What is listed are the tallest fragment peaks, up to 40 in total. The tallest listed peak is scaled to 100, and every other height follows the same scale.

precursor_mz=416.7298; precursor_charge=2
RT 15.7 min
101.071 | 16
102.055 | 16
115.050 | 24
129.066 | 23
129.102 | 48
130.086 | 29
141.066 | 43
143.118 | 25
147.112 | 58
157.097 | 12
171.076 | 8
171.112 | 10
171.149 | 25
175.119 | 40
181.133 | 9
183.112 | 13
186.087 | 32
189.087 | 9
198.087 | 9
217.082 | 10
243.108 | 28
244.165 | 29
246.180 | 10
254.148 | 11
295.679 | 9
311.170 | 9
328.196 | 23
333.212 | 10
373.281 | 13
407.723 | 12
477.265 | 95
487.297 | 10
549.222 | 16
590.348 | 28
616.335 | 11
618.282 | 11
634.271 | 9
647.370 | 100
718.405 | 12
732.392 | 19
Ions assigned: 147.112: y1 +K | 246.180: y2 +V | 333.212: y3 +S | 477.265: y5 +GS | 590.348: y6 +L | 295.679: y6++ | 647.370: y7 +G | 718.405: y8 +A | 115.050: b2 +GG | 186.087: b3 +A | 243.108: b4 +G | 129.102: y1-H2O | 130.086: y1-NH3 | 407.723: precursor-H2O++ | 101.071: GA-CO internal | 129.066: GA internal | 143.118: GL-CO internal | 171.112: GL internal
Peptide: GGAGLGSSVK - 99%
Modified residues: none
Theoretical neutral mass: 831.4450 Da
Backbone bonds with an ion: 7 of 9
Protein: L-threonate dehydrogenase (AXG93_4888s1040, A0A176VKK1)
Taxon: Marchantia polymorpha
Observed mass: 831.445 Da

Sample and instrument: Source species: Marchantia polymorpha. Sample details: run type: fraction series; material: thallus with rhizoids; pooled conditions: Tak-1, Tak-2, Mpfer-1, Mpmri-1; extract: strong cation exchange fractionation; fraction: SCX fraction 5. Proteins were digested with trypsin. Measured on Q Exactive Plus (HCD).